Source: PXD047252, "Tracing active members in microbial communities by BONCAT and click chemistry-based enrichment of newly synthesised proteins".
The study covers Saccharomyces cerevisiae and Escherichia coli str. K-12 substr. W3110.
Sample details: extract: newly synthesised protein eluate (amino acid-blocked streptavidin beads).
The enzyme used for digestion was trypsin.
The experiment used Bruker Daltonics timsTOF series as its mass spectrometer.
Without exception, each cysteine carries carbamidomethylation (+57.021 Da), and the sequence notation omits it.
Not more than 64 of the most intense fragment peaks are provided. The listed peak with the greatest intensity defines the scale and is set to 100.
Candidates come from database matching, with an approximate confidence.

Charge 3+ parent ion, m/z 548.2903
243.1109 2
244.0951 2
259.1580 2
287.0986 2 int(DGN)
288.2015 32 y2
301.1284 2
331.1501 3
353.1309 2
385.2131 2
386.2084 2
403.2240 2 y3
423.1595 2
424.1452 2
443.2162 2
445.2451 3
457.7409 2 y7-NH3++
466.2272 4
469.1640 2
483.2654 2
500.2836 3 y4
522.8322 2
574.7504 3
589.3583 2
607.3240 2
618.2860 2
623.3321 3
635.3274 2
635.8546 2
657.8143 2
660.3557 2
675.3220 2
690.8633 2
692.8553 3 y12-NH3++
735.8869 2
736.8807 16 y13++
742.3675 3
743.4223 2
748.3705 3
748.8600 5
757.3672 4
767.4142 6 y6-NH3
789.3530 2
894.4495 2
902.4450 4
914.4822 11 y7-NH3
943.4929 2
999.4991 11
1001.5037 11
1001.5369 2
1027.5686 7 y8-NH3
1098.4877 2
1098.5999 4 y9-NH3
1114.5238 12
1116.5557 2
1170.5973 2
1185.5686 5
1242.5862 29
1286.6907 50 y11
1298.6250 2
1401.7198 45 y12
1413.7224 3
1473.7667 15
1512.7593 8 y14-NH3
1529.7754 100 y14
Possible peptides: {"LGADGNALFRQPDLR": "firm"}
Elemental formula: C71H115N23O22
Error: -5.9 ppm
Backbone bonds with an ion: 7 of 14
From protein: Succinate--CoA ligase [ADP-forming] subunit beta (sucC, P0A838)
Protein positions: 216-230
Protein's organism: Escherichia coli
Neutral mass: 1641.849 Da